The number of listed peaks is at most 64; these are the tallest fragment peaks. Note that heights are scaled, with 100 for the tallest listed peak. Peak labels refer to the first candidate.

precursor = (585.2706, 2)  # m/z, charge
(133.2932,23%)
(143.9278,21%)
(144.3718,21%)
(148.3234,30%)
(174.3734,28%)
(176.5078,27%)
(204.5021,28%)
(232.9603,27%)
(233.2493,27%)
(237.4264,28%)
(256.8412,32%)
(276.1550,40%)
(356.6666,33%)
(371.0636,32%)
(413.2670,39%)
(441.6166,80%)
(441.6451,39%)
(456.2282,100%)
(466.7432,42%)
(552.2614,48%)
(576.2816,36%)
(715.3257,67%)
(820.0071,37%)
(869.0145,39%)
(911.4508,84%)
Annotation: 276.1550 y2 +EK | 552.2614 y4 +FE | 715.3257 y5 +Y | 911.4508 y7 +PV | 456.2282 y7²⁺
Top hit: EEPVYFEEK
Assignment confidence: 0.98
Monoisotopic mass: 1168.5288 Da; Intensity explained: 34%; Bonds covered: 4 of 8; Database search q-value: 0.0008; Precursor neutral mass: 1168.527 Da

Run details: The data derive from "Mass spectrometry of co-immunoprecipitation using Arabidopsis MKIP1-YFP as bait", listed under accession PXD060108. Sampled organism(s): Arabidopsis thaliana. The sample: strain: Col-0; extract: anti-YFP co-immunoprecipitate. Digested with trypsin. Spectra were acquired on Q Exactive. Where isotope peaks gave a fragment's charge, it was converted to its singly charged m/z.